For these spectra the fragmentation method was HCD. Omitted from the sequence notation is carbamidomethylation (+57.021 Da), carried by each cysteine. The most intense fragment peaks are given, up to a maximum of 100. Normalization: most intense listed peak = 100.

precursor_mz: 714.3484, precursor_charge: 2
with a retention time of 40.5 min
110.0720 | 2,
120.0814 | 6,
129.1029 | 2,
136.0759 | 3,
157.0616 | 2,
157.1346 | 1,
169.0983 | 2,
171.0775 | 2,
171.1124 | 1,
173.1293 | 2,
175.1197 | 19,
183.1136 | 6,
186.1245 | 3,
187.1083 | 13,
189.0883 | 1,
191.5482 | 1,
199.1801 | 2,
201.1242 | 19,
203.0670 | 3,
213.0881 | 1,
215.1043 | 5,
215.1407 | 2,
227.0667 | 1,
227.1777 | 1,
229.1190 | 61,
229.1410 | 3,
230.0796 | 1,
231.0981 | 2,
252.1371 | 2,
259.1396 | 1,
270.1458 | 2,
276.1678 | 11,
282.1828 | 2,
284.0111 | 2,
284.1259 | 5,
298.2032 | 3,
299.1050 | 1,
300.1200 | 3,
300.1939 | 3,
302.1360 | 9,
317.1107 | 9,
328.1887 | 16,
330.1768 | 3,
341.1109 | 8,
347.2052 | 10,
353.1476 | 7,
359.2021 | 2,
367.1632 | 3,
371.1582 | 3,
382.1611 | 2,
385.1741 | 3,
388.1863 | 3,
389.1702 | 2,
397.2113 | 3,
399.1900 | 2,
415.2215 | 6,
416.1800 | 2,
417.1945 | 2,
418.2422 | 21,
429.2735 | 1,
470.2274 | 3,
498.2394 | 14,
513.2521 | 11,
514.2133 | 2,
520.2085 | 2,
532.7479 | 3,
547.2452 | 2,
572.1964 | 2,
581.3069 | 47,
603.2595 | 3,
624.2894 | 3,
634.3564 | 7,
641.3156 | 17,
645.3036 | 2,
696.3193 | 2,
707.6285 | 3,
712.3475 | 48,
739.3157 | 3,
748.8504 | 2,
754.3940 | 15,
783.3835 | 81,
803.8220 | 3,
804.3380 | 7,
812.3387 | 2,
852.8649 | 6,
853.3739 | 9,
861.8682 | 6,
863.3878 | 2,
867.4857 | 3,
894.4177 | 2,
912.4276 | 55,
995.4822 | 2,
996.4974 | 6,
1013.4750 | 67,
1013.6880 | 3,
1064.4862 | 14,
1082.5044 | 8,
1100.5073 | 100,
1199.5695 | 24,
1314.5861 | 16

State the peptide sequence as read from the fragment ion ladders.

The precursor ion at m/z 714.3484 carries charge 2+, so its neutral mass is 1426.682 Da.

The y ions, taken from the C-terminus, build up from water plus a proton (19.018):
y1 175.1197: +156.1019 = R
y2 276.1678: +101.0481 = T
y3 347.2052: +71.0374 = A
y4 418.2422: +71.0370 = A
y5 581.3069: +163.0647 = Y
y6 712.3475: +131.0406 = M
y7 783.3835: +71.0360 = A
y8 912.4276: +129.0441 = E
y9 1013.4750: +101.0474 = T
y10 1100.5073: +87.0323 = S
y11 1199.5695: +99.0622 = V
Delta mass, final y ion to intact peptide (MH+): 228.12 = possibly D + L/I, or E + V (order not shown)

Start at 1.007 (a proton) and follow the b series from the N-terminus:
b2 229.1190: +228.1117 = possibly D + L/I, or E + V, or M + P (order not shown)
b3 328.1887: +99.0697 = V
b4 415.2215: +87.0328 = S

Result: (228.1117 Da)VSTEAMYAATR, incomplete where a mass is shown.

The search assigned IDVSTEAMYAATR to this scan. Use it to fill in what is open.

228.1117: ID, 228.111 by calculation
Its calculated mass is 1426.676 Da, and the precursor gives 1426.682.

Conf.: 0.99
Assignments:
ion	m/z
imm. Y	136.0759
int. VS-H2O	169.0983
int. ST-H2O	171.0775
y1	175.1197
int. VS	187.1083
int. ST	189.0883
a2	201.1242
int. TE-H2O	213.0881
int. DV	215.1043
b2	229.1190
int. TE	231.0981
y2-NH3	259.1396
y2	276.1678
int. DVS-H2O	284.1259
a3	300.1939
int. DVS	302.1360
b3	328.1887
y3-NH3	330.1768
y3	347.2052
int. STEA	389.1702
b4-H2O	397.2113
b4	415.2215
y4	418.2422
y9-H2O^2+	498.2394
y5	581.3069
y6	712.3475
y7	783.3835
y8-H2O	894.4177
y8	912.4276
y9	1013.4750
y10-H2O	1082.5044
y10	1100.5073
y11	1199.5695